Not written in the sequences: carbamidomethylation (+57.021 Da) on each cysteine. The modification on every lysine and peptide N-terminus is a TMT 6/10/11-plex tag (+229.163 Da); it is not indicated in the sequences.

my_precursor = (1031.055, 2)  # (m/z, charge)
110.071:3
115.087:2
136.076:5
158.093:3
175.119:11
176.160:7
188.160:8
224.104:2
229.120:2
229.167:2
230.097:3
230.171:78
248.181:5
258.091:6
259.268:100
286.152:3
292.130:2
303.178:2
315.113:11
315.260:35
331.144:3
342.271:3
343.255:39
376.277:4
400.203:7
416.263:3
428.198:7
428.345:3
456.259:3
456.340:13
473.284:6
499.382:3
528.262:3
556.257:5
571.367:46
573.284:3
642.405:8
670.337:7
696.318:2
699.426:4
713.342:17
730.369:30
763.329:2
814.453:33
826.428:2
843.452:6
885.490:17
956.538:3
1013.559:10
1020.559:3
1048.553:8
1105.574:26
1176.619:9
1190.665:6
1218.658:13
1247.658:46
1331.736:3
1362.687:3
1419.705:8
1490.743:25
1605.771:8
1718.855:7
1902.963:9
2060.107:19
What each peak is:
imm Y: 136.076
y1-17: 158.093
y1: 175.119
int ID: 229.120
int PC-28: 230.097
whole tag: 230.171
int PC: 258.091
y3-17: 286.152
int AYG: 292.130
y3: 303.178
int PCG: 315.113
a1: 315.260
int CGL: 331.144
b1: 343.255
y4: 416.263
int IPCG: 428.198
a2: 428.345
y5-17: 456.259
b2: 456.340
y5: 473.284
int PCGLGA: 556.257
b3: 571.367
b4: 642.405
b5: 699.426
y7-17: 713.342
y7: 730.369
b6: 814.453
y8-17: 826.428
y8: 843.452
b7: 885.490
y9: 956.538
y10: 1013.559
a8: 1020.559
b8: 1048.553
b9: 1105.574
y11: 1176.619
a10: 1190.665
b10: 1218.658
y12: 1247.658
b11: 1331.736
y13: 1362.687
y14: 1419.705
y15: 1490.743
y16: 1605.771
y17: 1718.855
Candidates, best first:
  IIDAGDAYGLIPCGLGAR	99%
Mods: only the fixed ones
Molecular formula: C88[13C]4H150N23[15N]O27S
Theoretical neutral mass: 2060.0928 Da
Intensity explained: 75%
Bonds covered: 15 of 17
Protein match: Aminomethyltransferase (gcvT, P54378)
Residues: 211-228
Protein's organism: Bacillus subtilis
Neutral mass: 2060.095 Da
Residues whose order the peaks leave open: P12-C13, G16-A17

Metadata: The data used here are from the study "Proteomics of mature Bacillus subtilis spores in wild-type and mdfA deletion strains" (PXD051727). Sample organism: Bacillus subtilis PY79. Enzymatic digestion was performed using trypsin. What were the spectra measured on? Orbitrap Fusion.